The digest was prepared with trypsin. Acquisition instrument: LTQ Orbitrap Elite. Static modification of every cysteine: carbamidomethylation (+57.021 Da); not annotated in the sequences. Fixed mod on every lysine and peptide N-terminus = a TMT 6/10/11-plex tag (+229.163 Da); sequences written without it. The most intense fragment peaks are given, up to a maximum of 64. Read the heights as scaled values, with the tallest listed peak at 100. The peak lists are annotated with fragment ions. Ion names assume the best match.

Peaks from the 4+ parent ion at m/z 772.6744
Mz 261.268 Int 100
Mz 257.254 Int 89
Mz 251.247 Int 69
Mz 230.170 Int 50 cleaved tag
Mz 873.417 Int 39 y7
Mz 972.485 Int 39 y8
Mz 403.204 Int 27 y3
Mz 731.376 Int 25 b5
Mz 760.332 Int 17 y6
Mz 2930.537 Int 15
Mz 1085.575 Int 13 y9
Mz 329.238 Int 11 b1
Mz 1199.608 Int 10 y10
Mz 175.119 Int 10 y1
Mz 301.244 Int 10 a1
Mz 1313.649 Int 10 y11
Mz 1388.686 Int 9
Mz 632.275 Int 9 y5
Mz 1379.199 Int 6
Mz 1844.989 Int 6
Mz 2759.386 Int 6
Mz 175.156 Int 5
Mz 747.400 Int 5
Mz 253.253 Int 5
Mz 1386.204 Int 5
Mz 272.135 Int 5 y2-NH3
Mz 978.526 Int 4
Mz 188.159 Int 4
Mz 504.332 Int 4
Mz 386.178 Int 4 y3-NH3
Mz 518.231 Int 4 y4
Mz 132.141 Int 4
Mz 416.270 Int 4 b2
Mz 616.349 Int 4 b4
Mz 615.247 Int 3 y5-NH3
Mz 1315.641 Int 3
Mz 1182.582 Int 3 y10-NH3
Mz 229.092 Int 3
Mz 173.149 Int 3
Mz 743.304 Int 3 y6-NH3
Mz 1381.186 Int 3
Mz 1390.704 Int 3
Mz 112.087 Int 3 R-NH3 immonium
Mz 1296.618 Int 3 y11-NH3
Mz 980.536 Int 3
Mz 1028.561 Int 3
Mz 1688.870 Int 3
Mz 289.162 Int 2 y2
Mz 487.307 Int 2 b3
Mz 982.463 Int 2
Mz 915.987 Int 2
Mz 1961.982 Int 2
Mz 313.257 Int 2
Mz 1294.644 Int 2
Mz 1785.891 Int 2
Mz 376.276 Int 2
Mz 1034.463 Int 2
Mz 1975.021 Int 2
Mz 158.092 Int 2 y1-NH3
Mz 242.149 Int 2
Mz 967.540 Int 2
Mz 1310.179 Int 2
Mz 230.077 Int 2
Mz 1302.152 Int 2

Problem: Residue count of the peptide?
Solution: Residues: 22.

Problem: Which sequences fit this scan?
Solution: VSAEDKGTGNKNNIVIQNDNNR - 0.99

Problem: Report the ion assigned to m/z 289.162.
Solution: The ion observed at m/z 289.162 is y2. It represents the last 2 residues (NR), charge 1+.

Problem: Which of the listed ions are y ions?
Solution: y1, y2, y3, y4, y5, y6, y7, y8, y9, y10 and y11.

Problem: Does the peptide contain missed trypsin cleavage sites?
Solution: Missed sites: 2, after K6 and K11.